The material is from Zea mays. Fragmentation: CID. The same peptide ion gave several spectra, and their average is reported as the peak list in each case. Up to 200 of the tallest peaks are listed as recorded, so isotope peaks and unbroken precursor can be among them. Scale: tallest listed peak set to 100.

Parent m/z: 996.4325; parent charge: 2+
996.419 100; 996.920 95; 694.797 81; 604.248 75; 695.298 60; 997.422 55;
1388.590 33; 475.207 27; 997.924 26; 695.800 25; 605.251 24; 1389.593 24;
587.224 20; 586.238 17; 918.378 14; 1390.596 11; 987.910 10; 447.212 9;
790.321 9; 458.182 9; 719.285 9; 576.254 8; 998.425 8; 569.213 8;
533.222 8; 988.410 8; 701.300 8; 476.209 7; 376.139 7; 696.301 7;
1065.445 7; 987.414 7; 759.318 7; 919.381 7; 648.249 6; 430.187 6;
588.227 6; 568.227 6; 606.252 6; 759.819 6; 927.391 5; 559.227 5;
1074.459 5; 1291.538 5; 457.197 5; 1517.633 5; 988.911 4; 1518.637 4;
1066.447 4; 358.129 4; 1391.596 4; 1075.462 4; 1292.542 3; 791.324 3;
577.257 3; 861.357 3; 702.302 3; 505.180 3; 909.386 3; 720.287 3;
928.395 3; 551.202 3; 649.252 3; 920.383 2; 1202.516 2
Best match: SSSNVEPPEFGAAADGDADR (prob. 99%)
Modifications: none
Formula: C81H122N24O35
Bonds covered: 12 of 19
Fragment assignments: 358.13 is b4-18 | 376.14 is b4 | 430.19 is internal SNVE | 447.21 is a5 | 457.20 is b5-18 | 458.18 is b5-17 | 475.21 is b5 | 476.21 is b5 13C | 533.22 is y5 | 576.25 is a6 | 577.26 is a6 13C | 586.24 is b6-18 | 587.22 is b6-17 | 588.23 is b6-17 13C | 604.25 is b6 | 605.25 is b6 13C | 606.25 is b6 13C2 | 648.25 is y6 | 649.25 is y6 13C | 694.80 is y14^2 | 695.30 is y14^2 13C | 695.80 is y14^2 13C2 | 696.30 is y14^2 13C3 | 701.30 is b7 | 702.30 is b7 13C | 719.29 is y7 | 720.29 is y7 13C | 759.32 is y15^2 | 759.82 is y15^2 13C | 790.32 is y8 | 791.32 is y8 13C | 861.36 is y9 | 909.39 is y18^2 | 918.38 is y10 | 919.38 is y10 13C | 920.38 is y10 13C2 | 927.39 is b9 | 928.40 is b9 13C | 987.41 is p-18^2 | 987.91 is p-17^2 | 988.41 is p-17^2 13C | 988.91 is p-17^2 13C2 | 996.42 is p^2 | 996.92 is p^2 13C | 997.42 is p^2 13C2 | 997.92 is p^2 13C3 | 1065.45 is y11 | 1066.45 is y11 13C | 1074.46 is b10 | 1075.46 is b10 13C | 1202.52 is b12 | 1291.54 is y13 | 1292.54 is y13 13C | 1388.59 is y14 | 1389.59 is y14 13C | 1390.60 is y14 13C2 | 1391.60 is y14 13C3 | 1517.63 is y15 | 1518.64 is y15 13C